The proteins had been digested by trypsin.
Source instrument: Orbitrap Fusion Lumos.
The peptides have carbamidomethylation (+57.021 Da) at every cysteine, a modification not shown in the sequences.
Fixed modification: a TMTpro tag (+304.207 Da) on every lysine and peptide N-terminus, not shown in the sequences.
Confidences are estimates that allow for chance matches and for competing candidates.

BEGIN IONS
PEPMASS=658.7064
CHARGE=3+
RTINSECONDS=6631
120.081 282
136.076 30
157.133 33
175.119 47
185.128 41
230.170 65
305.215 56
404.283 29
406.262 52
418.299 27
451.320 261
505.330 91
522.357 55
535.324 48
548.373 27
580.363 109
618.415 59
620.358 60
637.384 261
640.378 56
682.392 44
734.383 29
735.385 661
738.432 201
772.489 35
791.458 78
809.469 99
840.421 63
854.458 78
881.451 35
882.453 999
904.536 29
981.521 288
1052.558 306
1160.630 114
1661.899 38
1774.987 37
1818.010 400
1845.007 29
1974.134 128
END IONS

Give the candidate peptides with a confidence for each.
1. TVDN[Deamidated]FVALATGEK (confidence 0.99)

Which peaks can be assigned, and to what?
immonium F = 120.08, AL-CO internal = 157.13, AL internal = 185.13, whole tag = 305.22, b1 = 406.26, y1 = 451.32, b2 = 505.33, y2 = 580.36, b3 = 620.36, y3 = 637.38, b4 = 735.39, y4 = 738.43, y5-H2O = 791.46, y5 = 809.47, a5 = 854.46, b5 = 882.45, y6-H2O = 904.54, b6 = 981.52, b7 = 1052.56

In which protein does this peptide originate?
Peptidyl-prolyl cis-trans isomerase B (Ppib, P24369), residues 72 to 84.

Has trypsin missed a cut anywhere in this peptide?
Missed sites: 0.